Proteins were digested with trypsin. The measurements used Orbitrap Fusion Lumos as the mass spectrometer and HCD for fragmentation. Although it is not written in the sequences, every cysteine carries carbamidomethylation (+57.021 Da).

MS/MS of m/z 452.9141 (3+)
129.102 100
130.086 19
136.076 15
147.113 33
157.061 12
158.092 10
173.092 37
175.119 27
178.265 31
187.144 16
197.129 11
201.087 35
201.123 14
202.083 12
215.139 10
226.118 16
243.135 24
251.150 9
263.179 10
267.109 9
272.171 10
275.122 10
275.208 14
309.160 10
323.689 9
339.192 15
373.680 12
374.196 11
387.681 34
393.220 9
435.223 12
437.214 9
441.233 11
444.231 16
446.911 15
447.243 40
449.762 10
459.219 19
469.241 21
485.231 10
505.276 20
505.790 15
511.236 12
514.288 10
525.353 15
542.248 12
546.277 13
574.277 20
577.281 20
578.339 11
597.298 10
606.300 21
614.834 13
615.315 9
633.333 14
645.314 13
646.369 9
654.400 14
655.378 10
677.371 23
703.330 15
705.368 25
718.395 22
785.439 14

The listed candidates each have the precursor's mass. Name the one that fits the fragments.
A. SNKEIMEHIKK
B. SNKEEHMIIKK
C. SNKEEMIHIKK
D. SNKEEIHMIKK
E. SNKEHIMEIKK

A = SNKEIMEHIKK. The matched b and y ions number 13 for A, 8 for B, 10 for C, 8 for D and 8 for E.

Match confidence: secure
Peaks accounted for: 129.102: y1-H2O, 130.086: y1-NH3, 147.113: y1, 202.083: b2, 263.179: y4++, 275.208: y2, 393.220: y6++, 446.911: precursor-H2O+++, 447.243: precursor-NH3+++, 449.762: y7++, 459.219: b4, 485.231: b8++, 505.276: y8-H2O++, 511.236: internal IMEH, 514.288: y8++, 525.353: y4, 578.339: y9++, 597.298: b10-NH3++, 654.400: y5, 785.439: y6